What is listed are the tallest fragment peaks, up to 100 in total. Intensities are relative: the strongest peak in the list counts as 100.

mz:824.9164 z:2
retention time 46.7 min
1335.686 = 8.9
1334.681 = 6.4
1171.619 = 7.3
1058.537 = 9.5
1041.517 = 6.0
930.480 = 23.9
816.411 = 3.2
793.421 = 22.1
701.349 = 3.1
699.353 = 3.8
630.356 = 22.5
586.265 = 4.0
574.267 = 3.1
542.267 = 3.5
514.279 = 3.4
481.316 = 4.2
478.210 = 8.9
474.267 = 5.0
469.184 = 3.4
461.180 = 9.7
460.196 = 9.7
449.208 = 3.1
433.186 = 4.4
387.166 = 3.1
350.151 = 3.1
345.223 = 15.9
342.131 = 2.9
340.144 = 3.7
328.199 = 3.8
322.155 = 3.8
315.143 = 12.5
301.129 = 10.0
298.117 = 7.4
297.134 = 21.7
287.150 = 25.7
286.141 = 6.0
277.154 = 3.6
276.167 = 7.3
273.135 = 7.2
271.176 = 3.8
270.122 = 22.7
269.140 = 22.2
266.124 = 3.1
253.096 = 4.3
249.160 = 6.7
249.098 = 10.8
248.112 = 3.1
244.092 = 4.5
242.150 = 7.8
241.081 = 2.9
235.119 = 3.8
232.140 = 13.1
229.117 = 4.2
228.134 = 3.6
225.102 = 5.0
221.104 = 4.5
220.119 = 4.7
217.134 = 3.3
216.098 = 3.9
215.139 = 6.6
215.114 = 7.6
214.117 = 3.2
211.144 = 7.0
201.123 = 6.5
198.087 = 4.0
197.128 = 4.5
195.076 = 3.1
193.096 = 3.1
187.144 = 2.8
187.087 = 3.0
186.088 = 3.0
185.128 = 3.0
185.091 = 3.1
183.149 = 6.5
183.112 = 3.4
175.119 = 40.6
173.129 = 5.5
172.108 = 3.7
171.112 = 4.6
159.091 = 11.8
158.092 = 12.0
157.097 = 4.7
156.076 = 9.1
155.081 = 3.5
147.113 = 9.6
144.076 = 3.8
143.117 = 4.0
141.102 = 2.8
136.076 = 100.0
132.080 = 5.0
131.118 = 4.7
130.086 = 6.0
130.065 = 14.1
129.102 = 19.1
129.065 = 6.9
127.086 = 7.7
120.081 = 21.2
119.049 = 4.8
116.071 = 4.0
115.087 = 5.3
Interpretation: QWYLQHYGVEIGR [0.99]
Calculated mass: 1647.8158 Da | Precursor error: +1.5 ppm | Explained intensity: 61% | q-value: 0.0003 | Observed mass: 1647.818 Da | Residues the ladder does not order: Q1-W2, G8-V9
Fragment annotation: int GV-CO = 129.10 | imm Y = 136.08 | int IG-CO = 143.12 | int GV = 157.10 | y(1)-NH3 = 158.09 | imm W = 159.09 | int IG = 171.11 | y(1) = 175.12 | int VE-CO = 201.12 | y(2)-NH3 = 215.11 | int VE = 229.12 | y(2) = 232.14 | int LQ = 242.15 | int YL-CO = 249.16 | int QH = 266.12 | int HY-CO = 273.14 | int YL = 277.15 | int GVE = 286.14 | a(2) = 287.15 | b(2)-H2O = 297.13 | b(2)-NH3 = 298.12 | int HY = 301.13 | b(2) = 315.14 | int WY-CO = 322.16 | y(3)-NH3 = 328.20 | y(3) = 345.22 | int WY = 350.15 | b(3)-H2O = 460.20 | b(3)-NH3 = 461.18 | y(4) = 474.27 | b(3) = 478.21 | int YLQH = 542.27 | b(4)-NH3 = 574.27 | y(6) = 630.36 | y(7) = 793.42 | y(8) = 930.48 | y(9)-NH3 = 1041.52 | y(9) = 1058.54 | y(10) = 1171.62 | y(11) = 1334.68 | y(11) 13C = 1335.69

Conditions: The proteins were cleaved with trypsin. Fragmentation was carried out by HCD.